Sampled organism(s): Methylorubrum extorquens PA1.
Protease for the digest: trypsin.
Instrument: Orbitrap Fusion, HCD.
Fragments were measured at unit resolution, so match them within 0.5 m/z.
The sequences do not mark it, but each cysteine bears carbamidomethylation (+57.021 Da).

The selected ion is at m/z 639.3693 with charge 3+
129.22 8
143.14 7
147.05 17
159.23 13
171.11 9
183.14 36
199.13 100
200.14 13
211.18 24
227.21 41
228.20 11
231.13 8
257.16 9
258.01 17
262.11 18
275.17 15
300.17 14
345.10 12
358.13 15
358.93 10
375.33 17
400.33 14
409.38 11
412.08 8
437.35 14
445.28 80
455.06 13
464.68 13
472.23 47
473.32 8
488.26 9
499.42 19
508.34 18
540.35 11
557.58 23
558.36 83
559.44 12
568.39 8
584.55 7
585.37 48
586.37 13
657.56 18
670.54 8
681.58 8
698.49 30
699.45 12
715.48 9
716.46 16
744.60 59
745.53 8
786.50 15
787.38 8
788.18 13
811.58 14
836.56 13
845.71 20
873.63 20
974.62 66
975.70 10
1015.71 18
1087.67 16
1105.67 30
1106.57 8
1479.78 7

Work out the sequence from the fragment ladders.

From precursor m/z 639.3693 and charge 3+, the neutral mass comes to 1915.086 Da.

y series (read from the C-terminus; start 19.018, water plus a proton):
y1 147.05: +128.03 = K/Q
y2 275.17: +128.12 = K/Q
y4 445.28: +170.11 = a gap consistent with A + V, or G + L/I
y5 558.36: +113.08 = L/I
y6 657.56: +99.20 = V
y7 744.60: +87.04 = S
y8 873.63: +129.03 = E
y9 974.62: +100.99 = T
y10 1105.67: +131.05 = M
y(n) 1479.78: +374.11 = unidentified residues
From the last y ion to the whole peptide (MH+): 436.31 = unidentified residues

Starting from a proton (1.007), the b series reads from the N-terminus:
b2 227.21: +226.20 = a gap consistent with E + P, or L/I + L/I
b(n) 584.55: +357.34 = unidentified residues
b(n) 698.49: +113.94 = N
b(n) 811.58: +113.09 = L/I

Given the precursor mass, the b ion at 227.21 and the y ion at 1479.78 break bonds that are 210.11 apart: a gap consistent with L/I + P
Given the precursor mass, the b ion at 584.55 and the y ion at 1479.78 break bonds that are 147.23 apart: F

Result: [226.20][210.11]FNLMTESVL[170.11](K/Q)(K/Q), incomplete where a mass is shown. Any L could be I.

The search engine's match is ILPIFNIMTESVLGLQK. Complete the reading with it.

IL weighs 226.168, for the gap of 226.20.
PI weighs 210.137, for the gap of 210.11.
GL weighs 170.106, for the gap of 170.11.
Its calculated mass is 1915.085 Da, and the precursor gives 1915.086.

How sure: 99%
Fragment matches:
ion	m/z
y1-H2O	129.22
y1	147.05
a2	199.13
b2	227.21
y2-H2O	257.16
y2	275.17
a4	409.38
b4 or y8++	437.35
y4	445.28
b8++	472.23
y9++	488.26
y5-H2O	540.35
y5	558.36
y5 iso1	559.44
b5	584.55
y6	657.56
a6	670.54
b6	698.49
b6 iso1	699.45
y7	744.60
y7 iso1	745.53
y14-H2O++	788.18
b7	811.58
y15-H2O++	836.56
y15++	845.71
y8	873.63
y9	974.62
y9 iso1	975.70
y10	1105.67
y10 iso1	1106.57
y13	1479.78